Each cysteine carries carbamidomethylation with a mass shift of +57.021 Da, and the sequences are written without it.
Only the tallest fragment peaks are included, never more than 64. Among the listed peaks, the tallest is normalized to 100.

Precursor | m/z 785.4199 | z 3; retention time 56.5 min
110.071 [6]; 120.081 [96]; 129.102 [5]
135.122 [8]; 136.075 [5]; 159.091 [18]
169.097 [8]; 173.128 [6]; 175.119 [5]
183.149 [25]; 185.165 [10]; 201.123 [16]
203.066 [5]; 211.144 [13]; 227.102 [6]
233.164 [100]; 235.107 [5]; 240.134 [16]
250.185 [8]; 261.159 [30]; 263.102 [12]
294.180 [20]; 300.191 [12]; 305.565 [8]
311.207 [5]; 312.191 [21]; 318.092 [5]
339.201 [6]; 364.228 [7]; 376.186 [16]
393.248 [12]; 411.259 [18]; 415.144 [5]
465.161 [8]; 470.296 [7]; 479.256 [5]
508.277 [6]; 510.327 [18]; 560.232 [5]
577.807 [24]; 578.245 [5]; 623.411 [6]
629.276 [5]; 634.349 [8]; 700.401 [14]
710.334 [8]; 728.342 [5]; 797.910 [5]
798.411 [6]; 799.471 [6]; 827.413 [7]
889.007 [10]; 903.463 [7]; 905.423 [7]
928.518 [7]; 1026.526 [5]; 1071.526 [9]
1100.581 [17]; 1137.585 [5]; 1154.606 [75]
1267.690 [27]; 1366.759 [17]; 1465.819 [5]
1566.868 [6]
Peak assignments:
120.081 → immonium F
135.122 → y(1)-H2O
173.128 → int. TV-CO
183.149 → int. PI-CO
201.123 → int. TV
203.066 → int. DS
211.144 → int. PI
227.102 → int. PE
233.164 → a(2)
235.107 → int. FD-CO
240.134 → y(4)^2+
250.185 → y(2)
261.159 → b(2)
263.102 → int. FD
294.180 → int. PIT-H2O
300.191 → int. TVV
312.191 → int. PIT
318.092 → int. DSD
364.228 → y(3)
376.186 → b(3)
411.259 → int. PITV
415.144 → int. DSDP
465.161 → int. FDSD
479.256 → y(4)
510.327 → int. PITVV
560.232 → b(5)-H2O
577.807 → y(10)^2+
578.245 → b(5)
623.411 → int. PITVVL
634.349 → y(11)^2+
700.401 → y(6)
799.471 → y(7)
889.007 → y(16)^2+
928.518 → y(8)
1137.585 → y(10)-NH3
1154.606 → y(10)
1267.690 → y(11)
1366.759 → y(12)
1465.819 → y(13)
1566.868 → y(14)
Call: LFDSDPITVVLPEEVSK(+6)DNPK(+6)
Reliability: near certain, 99%
Elemental formula: C93[13C]12H168N24O36; Theoretical neutral mass: 2353.2456 Da; Error: -3.3 ppm; Backbone bonds with an ion: 14 of 20; Protein: Clusterin (Clu, Q06890); Protein positions: 408-428; Organism: Mus musculus

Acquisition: The sample was obtained from Mus musculus. Bone/cartilage: DTT/IAA, 4 M GuHCl, trypsin; plasma and cryomilled skin: urea/SDS extraction, methanol/chloroform precipitation, trypsin; C18 SPE. Nano-LC (50 cm EASY-Spray, 60 min gradient) on Orbitrap Fusion Lumos or Q Exactive HF. Experimental condition: treatment: pulsed SILAC heavy lysine diet. Enzyme: trypsin. Ion dissociation was performed by HCD.